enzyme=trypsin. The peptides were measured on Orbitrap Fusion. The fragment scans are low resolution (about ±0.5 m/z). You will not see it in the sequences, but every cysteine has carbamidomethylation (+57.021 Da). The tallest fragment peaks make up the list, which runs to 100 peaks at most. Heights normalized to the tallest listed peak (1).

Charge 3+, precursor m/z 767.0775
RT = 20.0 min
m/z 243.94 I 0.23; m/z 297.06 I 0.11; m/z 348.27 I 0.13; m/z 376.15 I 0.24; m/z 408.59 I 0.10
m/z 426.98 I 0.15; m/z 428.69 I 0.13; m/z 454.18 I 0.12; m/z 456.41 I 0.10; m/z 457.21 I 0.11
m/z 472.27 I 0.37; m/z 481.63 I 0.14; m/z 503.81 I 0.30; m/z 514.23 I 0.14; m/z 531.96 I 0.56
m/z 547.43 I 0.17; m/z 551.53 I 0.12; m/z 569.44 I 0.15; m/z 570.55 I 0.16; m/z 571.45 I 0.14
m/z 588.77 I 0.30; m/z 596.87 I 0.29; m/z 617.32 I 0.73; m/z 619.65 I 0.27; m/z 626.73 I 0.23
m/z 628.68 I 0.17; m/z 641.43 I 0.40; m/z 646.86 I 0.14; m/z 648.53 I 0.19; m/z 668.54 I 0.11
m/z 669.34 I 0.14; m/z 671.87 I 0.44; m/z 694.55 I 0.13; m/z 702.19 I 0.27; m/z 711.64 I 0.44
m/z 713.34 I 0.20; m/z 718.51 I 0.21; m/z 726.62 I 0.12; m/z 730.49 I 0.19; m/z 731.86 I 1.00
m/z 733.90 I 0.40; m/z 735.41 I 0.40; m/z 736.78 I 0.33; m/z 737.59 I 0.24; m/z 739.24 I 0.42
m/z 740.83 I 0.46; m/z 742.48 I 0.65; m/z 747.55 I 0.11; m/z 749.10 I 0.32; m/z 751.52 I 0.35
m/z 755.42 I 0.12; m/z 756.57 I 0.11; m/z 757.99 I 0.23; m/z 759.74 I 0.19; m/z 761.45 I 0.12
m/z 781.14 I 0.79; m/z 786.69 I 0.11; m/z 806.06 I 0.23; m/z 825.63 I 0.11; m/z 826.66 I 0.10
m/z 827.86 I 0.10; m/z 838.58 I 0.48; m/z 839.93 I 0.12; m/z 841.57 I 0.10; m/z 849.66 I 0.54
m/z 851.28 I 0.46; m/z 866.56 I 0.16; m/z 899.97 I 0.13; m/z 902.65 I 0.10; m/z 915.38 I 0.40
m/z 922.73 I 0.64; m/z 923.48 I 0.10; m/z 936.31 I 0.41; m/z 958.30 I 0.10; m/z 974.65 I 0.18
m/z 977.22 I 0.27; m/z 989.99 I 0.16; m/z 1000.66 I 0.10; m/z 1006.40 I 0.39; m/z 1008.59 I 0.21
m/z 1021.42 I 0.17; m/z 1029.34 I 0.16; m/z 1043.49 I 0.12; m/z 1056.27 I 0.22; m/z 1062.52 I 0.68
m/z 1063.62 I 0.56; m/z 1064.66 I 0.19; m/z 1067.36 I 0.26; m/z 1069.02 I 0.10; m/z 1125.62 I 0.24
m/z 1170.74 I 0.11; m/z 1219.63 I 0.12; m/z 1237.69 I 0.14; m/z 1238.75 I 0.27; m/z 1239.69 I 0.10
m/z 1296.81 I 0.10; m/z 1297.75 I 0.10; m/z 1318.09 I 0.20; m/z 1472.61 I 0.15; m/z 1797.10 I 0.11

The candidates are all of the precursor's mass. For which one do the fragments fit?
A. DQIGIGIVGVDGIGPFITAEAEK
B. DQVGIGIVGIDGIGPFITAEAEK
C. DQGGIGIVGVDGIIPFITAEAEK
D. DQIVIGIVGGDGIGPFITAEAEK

Answer: D

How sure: very high
Peak annotations: b2+ (243.94) | b4+ (456.41) | y10++ (531.96) | y5+ (547.43) | b5+ (569.44) | y11++ (588.77) | y12++ (617.32) | b13++ (619.65) | y15++ (731.86) | b7+ (739.24) | y7+ (761.45) | y16++ (781.14) | b8+ (838.58) | y19++ (922.73) | b20++ (977.22) | y10+ (1062.52) | y10+ isotope (1063.62) | b11+ (1067.36) | b13-H2O+ (1219.63) | b13+ (1237.69)